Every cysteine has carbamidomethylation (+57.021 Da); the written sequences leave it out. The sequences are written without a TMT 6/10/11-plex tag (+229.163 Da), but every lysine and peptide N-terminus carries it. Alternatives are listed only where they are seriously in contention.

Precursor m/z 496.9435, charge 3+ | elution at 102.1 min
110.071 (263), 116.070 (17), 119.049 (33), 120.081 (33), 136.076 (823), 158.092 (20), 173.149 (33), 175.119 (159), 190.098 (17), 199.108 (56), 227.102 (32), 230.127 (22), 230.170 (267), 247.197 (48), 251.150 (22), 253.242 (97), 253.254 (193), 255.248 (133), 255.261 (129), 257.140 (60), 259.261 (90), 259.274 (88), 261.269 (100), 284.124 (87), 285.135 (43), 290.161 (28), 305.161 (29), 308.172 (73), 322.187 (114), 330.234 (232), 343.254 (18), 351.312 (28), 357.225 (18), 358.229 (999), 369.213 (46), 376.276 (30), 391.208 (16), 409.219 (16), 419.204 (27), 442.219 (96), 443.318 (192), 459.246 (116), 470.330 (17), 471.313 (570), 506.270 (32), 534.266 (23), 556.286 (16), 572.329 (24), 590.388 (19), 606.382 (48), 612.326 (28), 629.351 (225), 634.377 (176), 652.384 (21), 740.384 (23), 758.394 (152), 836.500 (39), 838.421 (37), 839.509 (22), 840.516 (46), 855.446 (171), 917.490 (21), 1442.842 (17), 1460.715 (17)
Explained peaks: 175.12 [y(1) +R], 322.19 [y(2) +F], 459.25 [y(3) +H], 230.13 [y(3)^2], 572.33 [y(4) +L], 629.35 [y(5) +G], 758.39 [y(6) +E], 855.45 [y(7) +P], 358.23 [b(1) +Q], 471.31 [b(2) +I], 634.38 [b(3) +Y], 917.49 [b(6) +PEG], 158.09 [y(1)-NH3], 305.16 [y(2)-NH3], 442.22 [y(3)-NH3], 612.33 [y(5)-NH3], 740.38 [y(6)-H2O], 838.42 [y(7)-NH3], 330.23 [a(1)], 443.32 [a(2)], 606.38 [a(3)], 199.11 [internal PE-CO], 227.10 [internal PE], 251.15 [internal LH], 257.14 [internal HF-CO], 284.12 [internal PEG], 285.14 [internal HF], 308.17 [internal GLH], 534.27 [internal PEGLH], 110.07 [immonium H], 120.08 [immonium F], 136.08 [immonium Y], 230.17 [intact tag]
Likeliest peptide: QIYPEGLHFR
Confidence: confident
Mods: only the fixed ones
Elemental formula: C67[13C]4H106N17[15N]O17
Precursor error: -0.1 ppm
Bonds covered: 9 of 9
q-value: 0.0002
Precursor neutral mass: 1487.809 Da

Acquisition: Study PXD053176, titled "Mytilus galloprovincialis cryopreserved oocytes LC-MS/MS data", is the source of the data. Origin (species): Mytilus galloprovincialis. The sample was digested using trypsin. Mass spectrometer used: LTQ Orbitrap Elite.